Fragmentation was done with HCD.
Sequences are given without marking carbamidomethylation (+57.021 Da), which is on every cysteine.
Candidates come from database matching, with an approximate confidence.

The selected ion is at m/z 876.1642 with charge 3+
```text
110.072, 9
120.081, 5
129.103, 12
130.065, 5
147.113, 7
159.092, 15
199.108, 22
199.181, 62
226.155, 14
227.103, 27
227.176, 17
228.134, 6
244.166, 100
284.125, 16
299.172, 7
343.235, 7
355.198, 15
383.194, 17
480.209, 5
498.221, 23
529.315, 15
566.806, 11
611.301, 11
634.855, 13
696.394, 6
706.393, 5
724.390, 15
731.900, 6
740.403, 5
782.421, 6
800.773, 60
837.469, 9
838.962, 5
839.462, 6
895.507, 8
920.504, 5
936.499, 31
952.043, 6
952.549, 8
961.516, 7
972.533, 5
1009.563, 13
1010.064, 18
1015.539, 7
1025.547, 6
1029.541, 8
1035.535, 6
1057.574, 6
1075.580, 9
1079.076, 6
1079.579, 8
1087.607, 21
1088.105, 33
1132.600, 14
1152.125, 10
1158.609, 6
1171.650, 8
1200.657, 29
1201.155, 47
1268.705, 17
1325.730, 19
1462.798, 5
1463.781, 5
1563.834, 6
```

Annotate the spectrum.
147.11 → y1
244.17 → y2
343.24 → y3
529.32 → y4
961.52 → y8
1171.65 → y10
1268.71 → y11
634.86 → y11^2
1325.73 → y12
1462.80 → y13
731.90 → y13^2
1563.83 → y14
782.42 → y14^2
838.96 → y15^2
895.51 → y16^2
952.04 → y17^2
1009.56 → y18^2
1087.61 → y20^2
1152.13 → y21^2
1200.66 → y22^2
800.77 → y22^3
227.18 → b2
724.39 → b7
837.47 → b8
129.10 → y1-H2O
226.16 → y2-H2O
740.40 → y6-NH3
1057.57 → y9-NH3
199.18 → a2
696.39 → a7
199.11 → internal PE-CO
227.10 → internal PE
284.13 → internal PEG
383.19 → internal PEGV
498.22 → internal PEGVD
611.30 → internal PEGVDI
110.07 → imm H
120.08 → imm F
159.09 → imm W
839.46 → y15^2 13C
952.55 → y17^2 13C
1010.06 → y18^2 13C
1088.11 → y20^2 13C
1201.16 → y22^2 13C

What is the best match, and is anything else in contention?
LIPEGVDILITHGPPLGFLDWVPK
Conf.: firm